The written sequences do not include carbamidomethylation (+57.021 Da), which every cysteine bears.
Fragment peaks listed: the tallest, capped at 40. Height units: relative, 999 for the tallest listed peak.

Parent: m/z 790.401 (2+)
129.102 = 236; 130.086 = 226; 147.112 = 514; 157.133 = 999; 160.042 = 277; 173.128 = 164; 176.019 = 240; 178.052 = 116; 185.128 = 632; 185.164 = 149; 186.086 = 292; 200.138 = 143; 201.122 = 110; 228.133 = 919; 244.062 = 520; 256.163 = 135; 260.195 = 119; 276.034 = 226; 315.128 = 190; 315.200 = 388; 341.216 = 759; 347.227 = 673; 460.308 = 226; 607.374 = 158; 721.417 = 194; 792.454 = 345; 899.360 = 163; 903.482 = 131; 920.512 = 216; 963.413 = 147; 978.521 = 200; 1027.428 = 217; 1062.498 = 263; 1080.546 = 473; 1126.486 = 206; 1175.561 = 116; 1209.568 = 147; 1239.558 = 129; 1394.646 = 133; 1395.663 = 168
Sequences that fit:
  LNLLVQM(ox)CNYPAK, probability 98%
Elemental formula: C69H114N18O20S2
Monoisotopic mass: 1578.7898 Da
Bond coverage: 6 of 12
Source protein: Probable 2-oxoadipate dehydrogenase complex component E1 homolog (odhA, Q54VG0)
Protein's organism: Dictyostelium discoideum
Observed mass: 1578.787 Da
Interpreted peaks: y1+ = 147.112; y3+ = 315.200; y8+ = 1027.428; y9+ = 1126.486; b2+ = 228.133; b3+ = 341.216; y1-H2O+ = 129.102; y1-NH3+ = 130.086; y2-NH3+ = 201.122; y9-CH4SO+ = 1062.498; a2+ = 200.138
Probably mixed in: AIANECQANFISIK (2+), giving b2+ = 185.128; b3+ = 256.163; y2+ = 260.195; y3+ = 347.227; y4+ = 460.308; y5+ = 607.374; y6+ = 721.417; y7+ = 792.454; y8+ = 920.512; y9+ = 1080.546

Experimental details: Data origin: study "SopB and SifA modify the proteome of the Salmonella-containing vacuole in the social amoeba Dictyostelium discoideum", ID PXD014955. Organisms in this study: Dictyostelium discoideum and Salmonella enterica subsp. enterica serovar Typhimurium str. 14028S. Conditions of this sample: fraction: gel slice 3. The peptides result from digestion with trypsin. Instrument and fragmentation method: Q Exactive, HCD.